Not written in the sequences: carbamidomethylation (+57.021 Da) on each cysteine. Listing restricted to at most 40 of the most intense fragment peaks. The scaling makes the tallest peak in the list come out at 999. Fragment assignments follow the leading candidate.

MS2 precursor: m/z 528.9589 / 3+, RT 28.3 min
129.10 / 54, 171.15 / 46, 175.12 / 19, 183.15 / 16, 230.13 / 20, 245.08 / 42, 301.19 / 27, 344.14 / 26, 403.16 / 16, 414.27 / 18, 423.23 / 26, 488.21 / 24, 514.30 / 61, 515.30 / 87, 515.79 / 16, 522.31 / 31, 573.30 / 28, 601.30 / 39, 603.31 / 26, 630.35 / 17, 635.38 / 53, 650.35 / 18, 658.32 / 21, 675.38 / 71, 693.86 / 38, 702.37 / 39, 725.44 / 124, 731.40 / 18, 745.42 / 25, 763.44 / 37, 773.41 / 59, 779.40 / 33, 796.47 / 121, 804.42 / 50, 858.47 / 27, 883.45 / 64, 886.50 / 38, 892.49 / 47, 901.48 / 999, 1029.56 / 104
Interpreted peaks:
mz,ion
301.19,y3
414.27,y4
675.38,y6
804.42,y7
901.48,y8
1029.56,y9
515.30,y9 2+
693.86,y12 2+
129.10,y1-H2O
883.45,y8-H2O
763.44,b7-H2O
892.49,b8-H2O
171.15,a2
245.08,internal-DE
344.14,internal-VDE
488.21,internal-PEFN
Suggested sequence: VVDELKPEFNLGPK, probability 0.99
Theoretical neutral mass: 1583.8559 Da; Precursor error: -0.7 ppm; Cleavages seen: 7 of 13; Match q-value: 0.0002; Precursor neutral mass: 1583.855 Da

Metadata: Origin (species): Polytomella sp. SAG 198.80. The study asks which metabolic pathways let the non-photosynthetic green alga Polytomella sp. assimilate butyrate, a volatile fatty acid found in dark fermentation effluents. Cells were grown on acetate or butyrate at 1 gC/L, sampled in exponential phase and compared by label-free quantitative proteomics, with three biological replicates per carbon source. Recorded for this sample: strain: SAG 198.80; material: cells; medium: HBP medium with butyrate (1 gC/L); time: exponential growth phase. Peptides were produced with trypsin as the protease. The instrument used was Q Exactive HF.